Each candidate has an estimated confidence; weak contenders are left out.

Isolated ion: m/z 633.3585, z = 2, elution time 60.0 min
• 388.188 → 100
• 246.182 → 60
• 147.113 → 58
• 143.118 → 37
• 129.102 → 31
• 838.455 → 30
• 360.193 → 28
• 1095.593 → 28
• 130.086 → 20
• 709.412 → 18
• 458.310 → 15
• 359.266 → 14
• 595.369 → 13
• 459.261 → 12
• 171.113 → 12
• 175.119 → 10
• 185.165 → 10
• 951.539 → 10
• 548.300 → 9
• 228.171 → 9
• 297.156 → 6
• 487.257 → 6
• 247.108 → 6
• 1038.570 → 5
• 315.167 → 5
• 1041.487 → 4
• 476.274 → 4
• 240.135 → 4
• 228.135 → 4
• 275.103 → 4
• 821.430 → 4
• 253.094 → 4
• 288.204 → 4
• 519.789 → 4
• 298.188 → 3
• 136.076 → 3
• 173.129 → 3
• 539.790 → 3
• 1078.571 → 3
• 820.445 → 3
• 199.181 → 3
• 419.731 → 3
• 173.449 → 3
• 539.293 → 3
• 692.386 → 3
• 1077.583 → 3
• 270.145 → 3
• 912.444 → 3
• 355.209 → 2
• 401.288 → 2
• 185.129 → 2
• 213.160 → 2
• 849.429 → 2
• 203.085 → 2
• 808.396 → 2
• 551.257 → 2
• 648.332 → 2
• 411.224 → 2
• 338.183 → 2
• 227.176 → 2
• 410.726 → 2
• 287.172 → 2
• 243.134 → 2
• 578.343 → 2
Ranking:
1. GIGSIENHGLIR [fairly confident]
Chemical formula: C54H92N18O17
Mass error: +10.8 ppm
Share of listed intensity explained: 38%
Backbone bonds with an ion: 10 of 11
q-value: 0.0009
Protein: Autotransporter beta-domain protein (HMPREF0397_1283, D5RDJ8)
Position in protein: 1715-1726
Neutral mass: 1264.702 Da
Assignments: a2 = 143.118, b2 = 171.113, y1 = 175.119, b3 = 228.135, a4 = 287.172, y2 = 288.204, b4-18 = 297.156, b4 = 315.167, y6^2 = 355.209, y3 = 401.288, y7-18^2 = 410.726, y7-18^2+i = 411.224, y7^2 = 419.731, y4 = 458.310, y8^2 = 476.274, y9^2 = 519.789, y10-17^2 = 539.790, y10^2 = 548.300, y5-17 = 578.343, y5 = 595.369, y6-17 = 692.386, y6 = 709.412, b8 = 808.396, y7-18 = 820.445, y7-17 = 821.430, y7 = 838.455, y8 = 951.539, y9 = 1038.570, y10-18 = 1077.583, y10-17 = 1078.571, y10 = 1095.593

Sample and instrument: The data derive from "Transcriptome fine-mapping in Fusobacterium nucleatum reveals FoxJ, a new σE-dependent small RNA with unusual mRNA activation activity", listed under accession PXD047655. The material is from Fusobacterium nucleatum subsp. nucleatum ATCC 23726. Experimental condition: strain: ATCC 23726; material: cells; genome: NZ_CP028109.1. Digestion protease: trypsin. The peptide ions were fragmented by HCD; the mass spectrometer was Orbitrap Fusion.